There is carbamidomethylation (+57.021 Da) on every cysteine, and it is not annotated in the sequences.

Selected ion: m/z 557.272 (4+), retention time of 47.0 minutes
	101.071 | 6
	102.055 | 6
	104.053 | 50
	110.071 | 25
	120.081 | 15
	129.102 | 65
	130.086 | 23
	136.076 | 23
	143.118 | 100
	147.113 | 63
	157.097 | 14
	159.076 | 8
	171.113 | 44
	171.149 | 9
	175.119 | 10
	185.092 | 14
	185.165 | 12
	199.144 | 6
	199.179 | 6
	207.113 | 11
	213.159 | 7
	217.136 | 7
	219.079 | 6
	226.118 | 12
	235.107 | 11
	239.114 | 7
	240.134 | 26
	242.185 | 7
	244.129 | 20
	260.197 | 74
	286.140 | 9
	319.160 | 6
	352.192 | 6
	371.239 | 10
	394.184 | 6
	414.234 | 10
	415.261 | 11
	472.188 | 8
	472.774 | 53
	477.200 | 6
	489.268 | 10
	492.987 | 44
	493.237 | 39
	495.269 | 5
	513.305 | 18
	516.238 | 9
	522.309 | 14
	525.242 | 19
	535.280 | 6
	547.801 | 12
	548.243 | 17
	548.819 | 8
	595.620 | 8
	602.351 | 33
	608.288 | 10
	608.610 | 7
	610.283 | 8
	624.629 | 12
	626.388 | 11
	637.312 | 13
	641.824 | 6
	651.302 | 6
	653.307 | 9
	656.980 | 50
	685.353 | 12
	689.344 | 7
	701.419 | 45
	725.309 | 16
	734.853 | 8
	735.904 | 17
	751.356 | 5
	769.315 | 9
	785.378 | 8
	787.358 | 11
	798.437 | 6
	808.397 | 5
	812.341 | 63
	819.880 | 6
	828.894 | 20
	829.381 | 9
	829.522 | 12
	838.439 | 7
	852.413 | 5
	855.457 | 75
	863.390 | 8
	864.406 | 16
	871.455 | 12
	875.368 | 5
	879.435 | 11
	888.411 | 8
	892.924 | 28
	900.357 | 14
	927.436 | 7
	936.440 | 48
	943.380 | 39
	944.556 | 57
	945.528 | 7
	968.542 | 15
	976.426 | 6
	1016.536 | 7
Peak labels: {"147.113": "y1", "319.160": "y3", "352.192": "y6^2", "1016.536": "y9", "641.824": "y11^2", "734.853": "y13^2", "785.378": "y14^2", "828.894": "y15^2", "864.406": "y16^2", "892.924": "y17^2", "595.620": "y17^3", "936.440": "y18^2", "624.629": "y18^3", "656.980": "y19^3", "492.987": "y19^4", "159.076": "b2", "129.102": "y1-H2O", "130.086": "y1-NH3", "244.129": "y2-H2O", "927.436": "y18-H2O^2", "240.134": "b3-H2O", "102.055": "Imm-E", "110.071": "Imm-H", "493.237": "y19^4 13C"}
Candidates:
- ASVPSGASTGEHEALELRDGDK, near certain
Mods: none; Theoretical neutral mass: 2225.0560 Da; Explained intensity: 30%; Backbone bonds with an ion: 13 of 21; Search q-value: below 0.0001; Measured neutral mass: 2225.059 Da
Likely co-fragmented peptide: AVDKVLNDIK, charge 2, m/z 557.83; its peaks: b2 171.113, y2 260.197, b3 286.140, b4 414.234, y4 489.268, b5 513.305, y5 602.351, b6 626.388, y6 701.419, b8 855.457, b9 968.542

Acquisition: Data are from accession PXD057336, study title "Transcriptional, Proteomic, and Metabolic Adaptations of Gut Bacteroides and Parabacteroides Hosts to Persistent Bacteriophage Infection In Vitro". Digestion: trypsin. Mass spectrometer Orbitrap Exploris 480, fragmentation HCD.